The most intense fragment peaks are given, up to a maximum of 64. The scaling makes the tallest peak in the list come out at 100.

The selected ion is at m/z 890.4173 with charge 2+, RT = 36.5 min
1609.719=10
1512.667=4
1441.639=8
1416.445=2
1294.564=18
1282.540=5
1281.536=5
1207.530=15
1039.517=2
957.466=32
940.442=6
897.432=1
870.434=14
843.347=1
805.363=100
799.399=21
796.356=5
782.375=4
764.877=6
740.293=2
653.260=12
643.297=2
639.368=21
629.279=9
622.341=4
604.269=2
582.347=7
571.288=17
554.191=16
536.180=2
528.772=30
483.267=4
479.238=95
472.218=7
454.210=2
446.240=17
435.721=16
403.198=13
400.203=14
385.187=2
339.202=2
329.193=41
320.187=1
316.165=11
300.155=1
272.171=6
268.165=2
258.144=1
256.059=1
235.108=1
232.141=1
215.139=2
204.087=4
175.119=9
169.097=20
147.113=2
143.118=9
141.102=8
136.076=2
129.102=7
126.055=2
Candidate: AVPAFSC(triox)VSAC(cam)GPRPGR (prob. 90%)
Modified residues: trioxidation on C7 and carbamidomethylation on C11 | Elemental formula: C73H118N24O24S2 | Monoisotopic mass: 1778.8192 Da | Share of listed intensity explained: 82% | Cleavages seen: 14 of 16 | Protein's organism: Capra hircus | Stretches of unproven order: A1-V2, P13-R14
Fragment assignments: 141.10 -> internal PA-CO, 143.12 -> a2, 169.10 -> internal PA, 175.12 -> y1, 232.14 -> y2, 235.11 -> internal FS, 258.14 -> internal VSA, 268.17 -> b3, 316.17 -> internal PAF, 329.19 -> y3, 339.20 -> b4, 403.20 -> internal PAFS, 435.72 -> y8++, 479.24 -> y9++, 528.77 -> y10++, 554.19 -> internal PAFSC(triox), 582.35 -> y5, 604.27 -> y11++, 622.34 -> y6-NH3, 639.37 -> y6, 653.26 -> internal PAFSC(triox)V, 782.38 -> y7-NH3, 796.36 -> y15-H2O++, 799.40 -> y7, 805.36 -> y15++, 870.43 -> y8, 940.44 -> y9-NH3, 957.47 -> y9, 1039.52 -> y10-NH3, 1207.53 -> y11, 1294.56 -> y12, 1441.64 -> y13, 1512.67 -> y14, 1609.72 -> y15

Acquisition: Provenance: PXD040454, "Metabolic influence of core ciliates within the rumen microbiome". The sample was obtained from Capra hircus. Experimental condition: material: rumen fluid. Digested with trypsin. Data were collected on Q Exactive HF.